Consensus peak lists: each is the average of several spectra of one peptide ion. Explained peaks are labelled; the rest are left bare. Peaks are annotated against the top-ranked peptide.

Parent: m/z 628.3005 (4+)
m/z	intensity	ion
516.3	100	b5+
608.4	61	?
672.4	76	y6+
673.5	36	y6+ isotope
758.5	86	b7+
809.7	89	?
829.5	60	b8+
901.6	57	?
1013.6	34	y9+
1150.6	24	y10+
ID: HHPGSIEAAAIM[Oxidation]EHILDGSSFM[Oxidation]K [strong, 90%]
Modifications: oxidation on M12 and oxidation on M22; Calculated mass: 2509.1730 Da; Share of listed intensity explained: 67%; Bonds covered: 6 of 22; Source protein: Phenylalanine/tyrosine ammonia-lyase (PAL1, Q8VXG7); Species: Zea mays

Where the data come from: In terms of species, the sample is from Zea mays. Fragmentation: HCD. The fragment scans are low resolution (about ±0.5 m/z).